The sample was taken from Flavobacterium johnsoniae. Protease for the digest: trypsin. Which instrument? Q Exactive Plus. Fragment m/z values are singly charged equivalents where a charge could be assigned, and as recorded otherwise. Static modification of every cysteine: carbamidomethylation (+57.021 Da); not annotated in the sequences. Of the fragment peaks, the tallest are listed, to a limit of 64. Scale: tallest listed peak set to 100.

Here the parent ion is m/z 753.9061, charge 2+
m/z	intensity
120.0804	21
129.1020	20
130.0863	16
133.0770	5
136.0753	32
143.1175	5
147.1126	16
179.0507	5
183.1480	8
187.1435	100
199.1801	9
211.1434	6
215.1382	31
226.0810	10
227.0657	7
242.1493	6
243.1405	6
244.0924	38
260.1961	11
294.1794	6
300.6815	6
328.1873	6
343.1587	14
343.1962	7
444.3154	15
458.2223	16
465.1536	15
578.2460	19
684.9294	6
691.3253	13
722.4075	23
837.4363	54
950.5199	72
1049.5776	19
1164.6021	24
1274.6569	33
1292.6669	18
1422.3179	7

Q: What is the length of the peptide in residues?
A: The peptide has 13 residues.

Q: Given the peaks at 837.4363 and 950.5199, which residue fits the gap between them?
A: They sit 113.0836 apart, and that matches leucine or isoleucine (L/I) (residue mass 113.0841).

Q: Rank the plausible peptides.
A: TLQDVIDYDAILK
Match probability: 99%

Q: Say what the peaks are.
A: 129.1020 (y1-H2O); 130.0863 (y1-NH3); 136.0753 (Imm-Y); 147.1126 (y1); 187.1435 (a2); 215.1382 (b2); 242.1493 (int(LQ)); 244.0924 (int(QD)); 260.1961 (y2); 328.1873 (int(DVI)); 343.1587 (int(QDV)); 343.1962 (b3); 444.3154 (y4); 458.2223 (b4); 722.4075 (y6); 837.4363 (y7); 950.5199 (y8); 1049.5776 (y9); 1164.6021 (y10); 1274.6569 (y11-H2O); 1292.6669 (y11)

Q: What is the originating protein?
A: Exopolyphosphatase (BKM63_10450, A0A1J7BTM3), residues 276 to 288 (other genes whose proteins hold it: 1).

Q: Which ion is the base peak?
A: The peak at m/z 187.1435 belongs to a2, i.e. the first 2 residues (TL), charge 1+, minus CO.

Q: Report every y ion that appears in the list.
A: y1, y2, y4, y6, y7, y8, y9, y10 and y11.

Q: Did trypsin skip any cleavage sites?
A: No missed sites.